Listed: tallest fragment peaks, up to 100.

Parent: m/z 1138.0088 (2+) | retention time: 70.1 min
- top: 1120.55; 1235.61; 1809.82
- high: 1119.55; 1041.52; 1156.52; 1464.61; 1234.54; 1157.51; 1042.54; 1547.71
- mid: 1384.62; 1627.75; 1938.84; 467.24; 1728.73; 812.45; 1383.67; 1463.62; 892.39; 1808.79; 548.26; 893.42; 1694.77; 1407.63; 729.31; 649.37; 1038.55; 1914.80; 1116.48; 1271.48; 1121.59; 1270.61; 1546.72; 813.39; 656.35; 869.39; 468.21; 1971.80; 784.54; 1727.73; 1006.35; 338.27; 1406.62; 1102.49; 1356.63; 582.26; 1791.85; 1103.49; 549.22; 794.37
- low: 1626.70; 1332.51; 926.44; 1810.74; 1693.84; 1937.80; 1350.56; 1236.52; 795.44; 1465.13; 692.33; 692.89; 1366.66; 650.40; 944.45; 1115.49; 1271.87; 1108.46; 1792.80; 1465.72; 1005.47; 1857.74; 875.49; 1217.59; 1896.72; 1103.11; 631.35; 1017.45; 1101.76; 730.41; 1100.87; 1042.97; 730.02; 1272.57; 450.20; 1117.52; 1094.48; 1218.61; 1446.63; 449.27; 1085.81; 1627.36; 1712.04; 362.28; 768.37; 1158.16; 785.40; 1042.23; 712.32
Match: [+304.2071]-GGETYGGDDNLYFDEYR
Certainty: near certain
Other candidates: none found
Modifications: a TMTpro tag on the N-terminus; Matched intensity: 45%; Cleavages seen: 14 of 16; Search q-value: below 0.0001; Taxon: Streptomyces formicae; Precursor neutral mass: 2274.003 Da; Order taken from the database: G2-E3, Y16-R17
Matched peaks:
338.27  y2
362.28  b1
449.27  y3-H2O
450.20  y3-NH3
467.24  y3
468.21  y3 13C
548.26  b3
549.22  b3 13C
582.26  y4
631.35  b4-H2O
649.37  b4
650.40  b4 13C
712.32  y5-NH3
729.31  y5
784.54  a5
794.37  b5-H2O
812.45  b5
813.39  b5 13C
869.39  b6
892.39  y6
926.44  b7
1005.47  y7
1041.52  b8
1102.49  y8-NH3
1119.55  y8
1156.52  b9
1157.51  b9 13C
1217.59  y9-NH3
1218.61  y9-NH3 13C
1234.54  y9
1270.61  b10
1332.51  y10-NH3
1366.66  b11-NH3
1383.67  b11
1406.62  y11
1446.63  y12-NH3
1463.62  y12
1546.72  b12
1626.70  y13
1693.84  b13
1727.73  y14
1791.85  b14-NH3
1792.80  b14-NH3 13C
1808.79  b14
1896.72  y16-NH3
1937.80  b15

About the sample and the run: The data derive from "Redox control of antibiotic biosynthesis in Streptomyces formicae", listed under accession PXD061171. Sample from Streptomyces formicae. The sample: material: whole-cell biomass; medium: SFM agar; time: 5 days growth. Protease used: trypsin. The measurements used Orbitrap Eclipse as the mass spectrometer and CID for fragmentation. Fragment masses are of low resolution, good to about 0.5 m/z.